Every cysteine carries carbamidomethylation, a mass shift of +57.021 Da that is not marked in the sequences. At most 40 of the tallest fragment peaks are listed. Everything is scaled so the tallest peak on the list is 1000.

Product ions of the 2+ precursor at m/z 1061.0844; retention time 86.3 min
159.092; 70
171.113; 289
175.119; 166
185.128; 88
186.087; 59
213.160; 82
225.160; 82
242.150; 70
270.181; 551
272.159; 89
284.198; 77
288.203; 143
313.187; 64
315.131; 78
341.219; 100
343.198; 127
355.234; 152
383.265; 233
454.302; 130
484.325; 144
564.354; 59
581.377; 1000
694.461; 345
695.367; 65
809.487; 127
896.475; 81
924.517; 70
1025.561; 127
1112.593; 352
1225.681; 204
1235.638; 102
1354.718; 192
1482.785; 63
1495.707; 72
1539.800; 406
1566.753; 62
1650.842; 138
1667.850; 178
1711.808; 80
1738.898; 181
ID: AVVLAQGQELSTDDLPPVLR
Confidence: near certain, 99%
Calculated mass: 2120.1477 Da
Precursor mass error: +3.1 ppm
Cleavages seen: 17 of 19
From protein: Sigma-54 dependent DNA-binding response regulator (MXAN_4240, Q1D4K8)
Species: Myxococcus xanthus
Labelled peaks:
b2+: 171.113
y1+: 175.119
internal LA: 185.128
internal QG: 186.087
internal VL: 213.160
b3+: 270.181
internal VLA: 284.198
y2+: 288.203
internal LAQ: 313.187
internal GQE: 315.131
b4+: 383.265
b5+: 454.302
y4+: 484.325
b6-H2O+: 564.354
y5+: 581.377
y6+: 694.461
y7+: 809.487
b9+: 896.475
y8+: 924.517
y9+: 1025.561
y10+: 1112.593
y11+: 1225.681
y12+: 1354.718
y13+: 1482.785
y14+: 1539.800
y15-NH3+: 1650.842
y15+: 1667.850
y16+: 1738.898

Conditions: The material is from Myxococcus xanthus DK 1622. The sample: strain: DK1622 derivative. The protease here was trypsin. Recorded on Q Exactive.